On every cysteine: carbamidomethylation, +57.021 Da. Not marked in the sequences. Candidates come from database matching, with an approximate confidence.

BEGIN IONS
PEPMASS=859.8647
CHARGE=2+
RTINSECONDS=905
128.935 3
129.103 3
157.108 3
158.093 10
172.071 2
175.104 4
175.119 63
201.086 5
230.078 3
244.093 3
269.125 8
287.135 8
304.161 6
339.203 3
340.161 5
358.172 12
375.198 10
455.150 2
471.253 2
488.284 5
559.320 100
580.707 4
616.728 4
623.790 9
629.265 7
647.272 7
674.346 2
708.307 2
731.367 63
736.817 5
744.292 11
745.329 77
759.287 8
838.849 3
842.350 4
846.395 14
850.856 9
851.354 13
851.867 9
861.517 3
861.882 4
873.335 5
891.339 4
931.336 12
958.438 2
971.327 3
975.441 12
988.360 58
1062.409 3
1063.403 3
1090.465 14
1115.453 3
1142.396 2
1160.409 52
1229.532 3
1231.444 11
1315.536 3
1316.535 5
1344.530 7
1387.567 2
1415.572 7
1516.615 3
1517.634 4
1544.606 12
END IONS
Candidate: GGDGGERDEDGDALAER
Confidence: 0.99
Alternatives: nothing close
PTMs: none; Molecular formula: C65H103N23O32; Monoisotopic mass: 1717.7139 Da; Bond coverage: 12 of 16; Source protein: Uncharacterized protein FAM241A (FAM241A, Q8N8J7); Position in protein: 10-26; Species: Homo sapiens; Precursor neutral mass: 1717.715 Da; Stretches of unproven order: G1-D3, G4-E6
Marked peaks: 157.108 y1-H2O, 158.093 y1-NH3, 175.119 y1, 201.086 AE internal, 230.078 b3, 244.093 GGE internal, 287.135 y2-NH3, 304.161 y2, 358.172 y3-NH3, 375.198 y3, 455.150 b6-H2O, 471.253 y4-NH3, 488.284 y4, 559.320 y5, 580.707 b12²⁺, 623.790 y11²⁺, 629.265 b7, 674.346 y6, 708.307 y13-NH3²⁺, 731.367 y7, 736.817 y14-NH3²⁺, 744.292 b8, 745.329 y14²⁺, 846.395 y8, 850.856 precursor-H2O²⁺, 851.354 precursor-NH3²⁺, 873.335 b9, 971.327 b10-NH3, 975.441 y9, 988.360 b10, 1090.465 y10, 1142.396 b12-H2O, 1160.409 b12, 1229.532 y11-NH3, 1231.444 b13, 1316.535 a14, 1344.530 b14, 1387.567 a15, 1415.572 b15, 1516.615 a16, 1544.606 b16

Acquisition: Sample organism: Homo sapiens. Sample conditions: run type: fraction series; strain: 143B osteosarcoma-derived cybrid; genotype: lacking mitochondrial MT-CO1 (Cox1); extract: blue-native gel slice, in-gel tryptic digest; fraction: 30. Protease for the digest: trypsin. Instrument: Q Exactive, HCD.